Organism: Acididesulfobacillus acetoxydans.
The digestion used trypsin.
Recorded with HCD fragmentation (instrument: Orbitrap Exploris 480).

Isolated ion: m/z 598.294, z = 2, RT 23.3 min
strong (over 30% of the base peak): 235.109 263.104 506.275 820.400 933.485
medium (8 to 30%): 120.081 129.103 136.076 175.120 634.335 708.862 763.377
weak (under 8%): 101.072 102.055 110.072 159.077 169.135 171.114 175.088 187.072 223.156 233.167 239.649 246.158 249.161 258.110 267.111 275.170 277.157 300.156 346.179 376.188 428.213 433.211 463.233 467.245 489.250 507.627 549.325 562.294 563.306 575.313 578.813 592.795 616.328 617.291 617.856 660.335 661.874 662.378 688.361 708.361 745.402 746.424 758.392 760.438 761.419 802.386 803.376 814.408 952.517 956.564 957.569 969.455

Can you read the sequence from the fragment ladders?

The precursor has m/z 598.294 and charge 2+, which gives a neutral mass of 1194.573 Da.

The y series goes from the C-terminus, and its starting value is water plus a proton (19.018):
y1 175.120: +156.102 = R
y2 246.158: +71.038 = A
y4 506.275: +260.117 = possibly L/I + M(+15.99), or P + Y
y5 634.335: +128.060 = Q
y6 763.377: +129.042 = E
y7 820.400: +57.023 = G
y8 933.485: +113.085 = L/I
What remains between the final y ion and the whole peptide (MH+)? 262.10 = possibly D + F, or M + M

For the b series, read from the N-terminus and start from a proton (1.007):
b2 263.104: +262.097 = possibly D + F, or M + M
b3 376.188: +113.084 = L/I
b4 433.211: +57.023 = G

Result: {262.097}LGEQ{260.117}AR, incomplete where a mass is shown. L stands for leucine or isoleucine, which have the same mass.

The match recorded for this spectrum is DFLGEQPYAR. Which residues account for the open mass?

262.097 Da is DF, whose residues add up to 262.095.
260.117 Da is PY, whose residues add up to 260.116.
Its calculated mass is 1194.567 Da, and the precursor gives 1194.573.

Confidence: confident
Peak assignments: 101.072 -> immonium Q | 102.055 -> immonium E | 120.081 -> immonium F | 136.076 -> immonium Y | 159.077 -> internal-GE-CO | 171.114 -> internal-LG | 175.120 -> y1 | 187.072 -> internal-GE | 235.109 -> a2 | 246.158 -> y2 | 258.110 -> internal-EQ | 263.104 -> b2 | 300.156 -> internal-LGE | 376.188 -> b3 | 428.213 -> internal-LGEQ | 433.211 -> b4 | 467.245 -> y8^2 | 489.250 -> y4-NH3 | 506.275 -> y4 | 634.335 -> y5 | 763.377 -> y6 | 802.386 -> y7-H2O | 803.376 -> y7-NH3 | 820.400 -> y7 | 933.485 -> y8